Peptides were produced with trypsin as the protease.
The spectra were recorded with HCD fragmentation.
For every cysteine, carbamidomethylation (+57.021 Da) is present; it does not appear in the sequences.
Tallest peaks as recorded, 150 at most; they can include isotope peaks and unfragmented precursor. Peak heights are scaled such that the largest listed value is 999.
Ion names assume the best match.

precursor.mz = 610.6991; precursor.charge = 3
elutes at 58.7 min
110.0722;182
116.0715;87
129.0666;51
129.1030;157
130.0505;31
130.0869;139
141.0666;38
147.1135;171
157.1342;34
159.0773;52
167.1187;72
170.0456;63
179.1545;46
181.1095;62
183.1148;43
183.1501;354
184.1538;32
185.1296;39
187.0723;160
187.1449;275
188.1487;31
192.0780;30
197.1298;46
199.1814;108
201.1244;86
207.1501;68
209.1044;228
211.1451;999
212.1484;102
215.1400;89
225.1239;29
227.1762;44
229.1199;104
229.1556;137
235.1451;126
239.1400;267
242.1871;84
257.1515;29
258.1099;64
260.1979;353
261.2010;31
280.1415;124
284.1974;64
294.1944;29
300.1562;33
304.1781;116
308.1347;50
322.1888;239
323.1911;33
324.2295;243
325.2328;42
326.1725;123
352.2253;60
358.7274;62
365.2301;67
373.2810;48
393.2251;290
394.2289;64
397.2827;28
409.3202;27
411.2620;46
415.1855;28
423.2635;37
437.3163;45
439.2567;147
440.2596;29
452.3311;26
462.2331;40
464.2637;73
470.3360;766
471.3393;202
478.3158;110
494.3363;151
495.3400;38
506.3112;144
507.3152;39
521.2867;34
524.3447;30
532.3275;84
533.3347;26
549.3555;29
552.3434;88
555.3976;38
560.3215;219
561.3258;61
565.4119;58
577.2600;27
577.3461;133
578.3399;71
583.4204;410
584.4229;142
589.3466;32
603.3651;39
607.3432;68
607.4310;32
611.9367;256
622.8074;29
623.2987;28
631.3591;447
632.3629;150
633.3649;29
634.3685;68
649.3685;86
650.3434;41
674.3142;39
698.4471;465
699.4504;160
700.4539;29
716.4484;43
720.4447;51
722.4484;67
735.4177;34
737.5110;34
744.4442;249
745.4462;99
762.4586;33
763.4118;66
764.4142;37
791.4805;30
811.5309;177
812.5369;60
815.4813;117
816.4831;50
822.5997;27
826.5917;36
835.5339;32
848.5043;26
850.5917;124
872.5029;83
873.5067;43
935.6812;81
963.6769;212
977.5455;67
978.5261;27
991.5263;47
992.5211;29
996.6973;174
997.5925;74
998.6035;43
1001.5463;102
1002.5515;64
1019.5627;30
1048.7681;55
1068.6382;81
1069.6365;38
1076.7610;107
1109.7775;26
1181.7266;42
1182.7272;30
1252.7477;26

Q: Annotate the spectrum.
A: 147.1135 -> y1 +K, 260.1979 -> y2 +L, 373.2810 -> y3 +I, 187.1449 -> y3^2, 470.3360 -> y4 +P, 583.4204 -> y5 +L, 698.4471 -> y6 +D, 811.5309 -> y7 +L, 997.5925 -> y9 +GE, 1068.6382 -> y10 +A, 1181.7266 -> y11 +I, 1252.7477 -> y12 +A, 257.1515 -> b2 +(ac)-TL, 578.3399 -> b5 +LAH, 649.3685 -> b6 +A, 762.4586 -> b7 +I, 1019.5627 -> b10 +AGE, 129.1030 -> y1-H2O, 130.0869 -> y1-NH3, 242.1871 -> y2-H2O, 239.1400 -> b2-H2O, 352.2253 -> b3-H2O, 423.2635 -> b4-H2O, 560.3215 -> b5-H2O, 631.3591 -> b6-H2O, 744.4442 -> b7-H2O, 815.4813 -> b8-H2O, 872.5029 -> b9-H2O, 1001.5463 -> b10-H2O, 116.0715 -> a1, 229.1556 -> a2, 129.0666 -> internal AG, 157.1342 -> internal LA-CO, 159.0773 -> internal GE-CO, 181.1095 -> internal AH-CO, 183.1501 -> internal LP-CO, 185.1296 -> internal LA, 187.0723 -> internal GE, 199.1814 -> internal LL-CO, 201.1244 -> internal LD-CO, 209.1044 -> internal AH, 211.1451 -> internal LP, 227.1762 -> internal LL, 229.1199 -> internal LD, 258.1099 -> internal AGE, 280.1415 -> internal AHA, 300.1562 -> internal GEL, 322.1888 -> internal LAH, 324.2295 -> internal LPI, 326.1725 -> internal DLP, 393.2251 -> internal LAHA, 415.1855 -> internal GELD, 437.3163 -> internal LPIL, 439.2567 -> internal LDLP, 110.0722 -> immonium H, 184.1538 -> internal LP-CO 13C, 212.1484 -> internal LP 13C, 261.2010 -> y2 13C, 323.1911 -> internal LAH 13C, 325.2328 -> internal LPI 13C, 394.2289 -> internal LAHA 13C, 440.2596 -> internal LDLP 13C, 471.3393 -> y4 13C, 561.3258 -> b5-H2O 13C, 584.4229 -> y5 13C, 632.3629 -> b6-H2O 13C, 633.3649 -> b6-H2O 13C2, 699.4504 -> y6 13C, 700.4539 -> y6 13C2, 745.4462 -> b7-H2O 13C, 812.5369 -> y7 13C, 816.4831 -> b8-H2O 13C, 873.5067 -> b9-H2O 13C, 998.6035 -> y9 13C, 1002.5515 -> b10-H2O 13C, 1069.6365 -> y10 13C, 1182.7272 -> y11 13C

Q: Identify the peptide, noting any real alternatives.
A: (ac)-TLLAHAIAGELDLPILK
How sure: 99%

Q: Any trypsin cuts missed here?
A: Missed sites: 0.